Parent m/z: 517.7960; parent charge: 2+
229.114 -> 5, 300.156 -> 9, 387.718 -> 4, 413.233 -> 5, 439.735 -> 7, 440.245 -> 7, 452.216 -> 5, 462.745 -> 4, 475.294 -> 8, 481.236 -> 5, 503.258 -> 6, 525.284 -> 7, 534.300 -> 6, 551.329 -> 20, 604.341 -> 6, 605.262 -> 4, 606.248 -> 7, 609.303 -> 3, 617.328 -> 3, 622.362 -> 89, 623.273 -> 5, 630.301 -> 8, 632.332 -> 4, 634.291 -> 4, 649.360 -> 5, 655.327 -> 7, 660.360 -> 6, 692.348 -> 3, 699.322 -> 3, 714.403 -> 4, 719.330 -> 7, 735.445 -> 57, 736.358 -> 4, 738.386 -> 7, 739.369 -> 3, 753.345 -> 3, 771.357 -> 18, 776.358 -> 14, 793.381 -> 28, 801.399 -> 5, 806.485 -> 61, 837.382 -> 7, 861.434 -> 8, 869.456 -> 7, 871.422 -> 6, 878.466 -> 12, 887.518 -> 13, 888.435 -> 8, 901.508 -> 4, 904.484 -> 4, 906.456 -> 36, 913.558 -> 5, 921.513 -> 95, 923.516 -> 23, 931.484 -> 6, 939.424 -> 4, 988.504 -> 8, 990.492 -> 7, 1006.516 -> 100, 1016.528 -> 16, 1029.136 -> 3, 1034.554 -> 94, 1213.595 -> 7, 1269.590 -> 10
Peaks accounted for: 551.329 = y4, 622.362 = y5, 735.445 = y6, 806.485 = y7, 921.513 = y8, 229.114 = b2, 300.156 = b3, 413.233 = b4, 534.300 = y4-NH3, 604.341 = y5-H2O, 904.484 = y8-NH3
Rank 1: IDAIATKRF
Probability correct: 0.99
Not ruled out: none in contention
PTMs: none; Formula: C47H79N13O13; Calculated monoisotopic mass: 1033.5920 Da; Mass error: -14.1 ppm; Intensity explained: 38%; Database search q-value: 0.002; Source protein: 26S proteasome regulatory subunit 6B (PSMC4, P43686); Measured neutral mass: 1033.577 Da; Order not shown by the fragments: T6-F9

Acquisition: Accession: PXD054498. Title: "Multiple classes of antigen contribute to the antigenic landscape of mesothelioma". Origin (species): Homo sapiens. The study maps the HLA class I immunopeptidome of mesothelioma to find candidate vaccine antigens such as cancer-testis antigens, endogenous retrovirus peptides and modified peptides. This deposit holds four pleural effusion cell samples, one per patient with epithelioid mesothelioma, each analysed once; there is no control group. No enzymatic digestion preceded the measurement of these peptides. Spectrometer: Bruker Daltonics timsTOF series.